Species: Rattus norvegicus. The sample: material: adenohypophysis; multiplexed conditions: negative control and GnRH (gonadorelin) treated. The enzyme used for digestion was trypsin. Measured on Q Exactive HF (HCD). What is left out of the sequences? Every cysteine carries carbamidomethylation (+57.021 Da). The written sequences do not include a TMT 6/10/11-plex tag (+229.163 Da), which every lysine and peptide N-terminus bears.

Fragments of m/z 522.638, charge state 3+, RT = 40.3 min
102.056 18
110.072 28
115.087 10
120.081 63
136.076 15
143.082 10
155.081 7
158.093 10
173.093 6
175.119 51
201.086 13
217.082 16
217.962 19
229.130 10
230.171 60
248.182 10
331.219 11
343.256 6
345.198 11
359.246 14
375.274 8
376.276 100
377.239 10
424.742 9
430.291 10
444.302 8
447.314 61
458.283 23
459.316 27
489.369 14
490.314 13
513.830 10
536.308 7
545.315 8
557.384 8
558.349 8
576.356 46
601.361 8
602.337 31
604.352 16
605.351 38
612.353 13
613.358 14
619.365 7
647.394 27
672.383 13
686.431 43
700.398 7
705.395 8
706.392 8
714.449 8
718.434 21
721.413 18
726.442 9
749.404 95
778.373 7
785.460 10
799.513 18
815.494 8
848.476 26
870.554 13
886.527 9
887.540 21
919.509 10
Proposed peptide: LSDGFVAAEAK
Confidence: confident
Modifications: only the fixed ones | Elemental formula: C65[13C]8H118N14[15N]2O21 | Monoisotopic mass: 1564.8867 Da | Explained intensity: 52% | Bonds covered: 10 of 10 | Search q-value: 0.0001 | Observed mass: 1564.892 Da | Stretches of unproven order: none
What each peak is: 376.276: y1; 447.314: y2; 576.356: y3; 647.394: y4; 718.434: y5; 343.256: b1; 430.291: b2; 545.315: b3; 602.337: b4; 749.404: b5; 848.476: b6; 919.509: b7; 359.246: y1-NH3; 558.349: y3-H2O; 721.413: a5; 115.087: internal-AA-CO; 143.082: internal-AA; 173.093: internal-AE-CO; 201.086: internal-AE; 102.056: imm. E; 120.081: imm. F; 230.171: whole tag
Likely co-fragmented peptide: TLLELAR, charge 2, m/z 522.84; its peaks: 175.119: y1; 444.302: b2; 557.384: b3; 686.431: b4; 714.449: y6; 799.513: b5; 870.554: b6